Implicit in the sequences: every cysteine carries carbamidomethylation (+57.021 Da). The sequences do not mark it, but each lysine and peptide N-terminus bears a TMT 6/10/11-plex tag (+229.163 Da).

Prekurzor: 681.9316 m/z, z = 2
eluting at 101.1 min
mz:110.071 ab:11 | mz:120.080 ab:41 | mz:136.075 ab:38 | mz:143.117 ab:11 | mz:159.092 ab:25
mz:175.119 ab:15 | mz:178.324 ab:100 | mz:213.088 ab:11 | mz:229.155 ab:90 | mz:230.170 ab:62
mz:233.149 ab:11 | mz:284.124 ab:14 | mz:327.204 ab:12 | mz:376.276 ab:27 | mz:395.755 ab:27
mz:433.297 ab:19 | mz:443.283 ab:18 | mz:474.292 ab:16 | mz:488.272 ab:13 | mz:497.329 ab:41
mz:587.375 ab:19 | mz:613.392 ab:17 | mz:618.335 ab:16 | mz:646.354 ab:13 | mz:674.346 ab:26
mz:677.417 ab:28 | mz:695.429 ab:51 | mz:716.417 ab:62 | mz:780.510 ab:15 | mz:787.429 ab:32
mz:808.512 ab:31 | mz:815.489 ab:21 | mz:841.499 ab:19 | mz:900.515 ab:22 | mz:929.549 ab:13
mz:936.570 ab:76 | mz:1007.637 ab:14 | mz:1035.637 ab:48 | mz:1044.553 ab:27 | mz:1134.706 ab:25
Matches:
1. GPLPTLQVVPL (high)
Mods: only the fixed ones
Formula: C62[13C]4H112N13[15N]O16
Calculated monoisotopic mass: 1361.8485 Da
Share of listed intensity explained: 41%
Bonds covered: 6 of 10
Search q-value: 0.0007
Source protein: E3 ubiquitin ligase TRAF3IP2 (TRAF3IP2, O43734)
Residues whose order the peaks leave open: G1-L3, P4-T5, P10-L11
Peak annotations:
mz,ion
229.16,y2+
230.17,tag ion
327.20,int(QVV)
497.33,b3+
677.42,b5-H2O+
695.43,b5+
808.51,b6+
936.57,b7+
1007.64,a8+
1035.64,b8+
1134.71,b9+

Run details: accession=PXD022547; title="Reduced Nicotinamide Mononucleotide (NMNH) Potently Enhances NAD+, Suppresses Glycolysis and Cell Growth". Biological source: Homo sapiens. Recorded for this sample: material: cultured cells. Proteins were proteolysed with trypsin. MS instrument: Orbitrap Fusion Lumos | fragmentation: HCD.